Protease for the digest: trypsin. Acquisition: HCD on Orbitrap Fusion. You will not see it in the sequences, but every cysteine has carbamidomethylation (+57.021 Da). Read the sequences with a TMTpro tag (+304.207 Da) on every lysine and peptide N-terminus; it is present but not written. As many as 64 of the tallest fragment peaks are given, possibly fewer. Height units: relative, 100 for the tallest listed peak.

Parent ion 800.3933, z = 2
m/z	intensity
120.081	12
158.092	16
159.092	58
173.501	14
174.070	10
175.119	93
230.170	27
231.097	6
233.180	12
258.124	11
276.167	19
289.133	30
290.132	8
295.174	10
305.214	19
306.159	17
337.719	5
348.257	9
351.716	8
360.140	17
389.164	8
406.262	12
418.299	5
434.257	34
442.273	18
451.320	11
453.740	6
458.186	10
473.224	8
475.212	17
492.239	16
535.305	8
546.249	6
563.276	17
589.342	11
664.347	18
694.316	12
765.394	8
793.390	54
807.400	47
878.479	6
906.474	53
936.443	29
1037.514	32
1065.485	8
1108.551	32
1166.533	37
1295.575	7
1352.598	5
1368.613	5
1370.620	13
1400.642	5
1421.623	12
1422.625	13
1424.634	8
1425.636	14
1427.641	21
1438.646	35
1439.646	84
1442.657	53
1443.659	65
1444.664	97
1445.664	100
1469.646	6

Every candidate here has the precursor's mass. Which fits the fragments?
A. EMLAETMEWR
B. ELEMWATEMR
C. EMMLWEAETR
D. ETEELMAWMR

The peptide is ETEELMAWMR (D). How many b and y ions match? 4 for A, 4 for B, 4 for C and 16 for D.

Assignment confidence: confident, 99%
Ion assignments: 175.119: y1 +R; 306.159: y2 +M; 492.239: y3 +W; 563.276: y4 +A; 694.316: y5 +M; 807.400: y6 +L; 936.443: y7 +E; 1065.485: y8 +E; 1166.533: y9 +T; 434.257: b1 +E; 535.305: b2 +T; 664.347: b3 +E; 793.390: b4 +E; 906.474: b5 +L; 1037.514: b6 +M; 1108.551: b7 +A; 158.092: y1-NH3; 289.133: y2-NH3; 475.212: y3-NH3; 546.249: y4-NH3; 406.262: a1; 765.394: a4; 878.479: a5; 231.097: int TE; 258.124: int AW; 360.140: int TEE; 389.164: int MAW; 473.224: int TEEL; 159.092: imm(W); 305.214: tag ion